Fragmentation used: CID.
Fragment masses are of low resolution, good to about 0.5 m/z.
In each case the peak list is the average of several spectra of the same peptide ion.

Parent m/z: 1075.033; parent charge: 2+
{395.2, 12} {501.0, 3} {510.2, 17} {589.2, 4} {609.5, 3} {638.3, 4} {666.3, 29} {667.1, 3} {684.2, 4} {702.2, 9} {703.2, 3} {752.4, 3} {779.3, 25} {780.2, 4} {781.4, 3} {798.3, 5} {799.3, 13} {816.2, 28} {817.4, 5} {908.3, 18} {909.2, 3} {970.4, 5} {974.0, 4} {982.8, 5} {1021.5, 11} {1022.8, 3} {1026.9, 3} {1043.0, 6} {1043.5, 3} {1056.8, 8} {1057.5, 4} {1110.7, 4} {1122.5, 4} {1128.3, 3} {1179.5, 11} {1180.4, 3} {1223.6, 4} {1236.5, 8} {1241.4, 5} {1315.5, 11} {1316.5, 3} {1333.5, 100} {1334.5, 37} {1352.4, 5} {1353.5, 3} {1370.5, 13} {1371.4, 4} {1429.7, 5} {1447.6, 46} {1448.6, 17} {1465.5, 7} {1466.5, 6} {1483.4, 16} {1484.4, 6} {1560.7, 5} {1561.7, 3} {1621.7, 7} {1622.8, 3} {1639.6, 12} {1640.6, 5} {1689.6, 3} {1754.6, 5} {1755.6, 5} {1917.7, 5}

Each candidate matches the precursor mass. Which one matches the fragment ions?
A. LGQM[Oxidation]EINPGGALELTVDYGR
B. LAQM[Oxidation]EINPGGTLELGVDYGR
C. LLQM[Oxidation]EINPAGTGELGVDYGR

Answer: B

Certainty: 99%
Annotation:
395.2	y3
510.2	y4
589.2	b5
666.3	y6
684.2	b6-H2O
702.2	b6
703.2	b6 M+1
779.3	y7
780.2	y7 M+1
798.3	b7-H2O
799.3	b7-NH3
816.2	b7
908.3	y8
909.2	y8 M+1
970.4	b9
982.8	y18 2+
1021.5	y9
1122.5	y10
1128.3	b11
1179.5	y11
1180.4	y11 M+1
1223.6	b12-H2O
1236.5	y12
1241.4	b12
1315.5	y13-H2O
1333.5	y13
1334.5	y13 M+1
1352.4	b13-H2O
1370.5	b13
1371.4	b13 M+1
1429.7	y14-H2O
1447.6	y14
1448.6	y14 M+1
1465.5	b14-H2O
1483.4	b14
1484.4	b14 M+1
1560.7	y15
1561.7	y15 M+1
1621.7	b16-H2O
1639.6	b16
1640.6	b16 M+1
1689.6	y16
1754.6	b17
1755.6	b17 M+1
1917.7	b18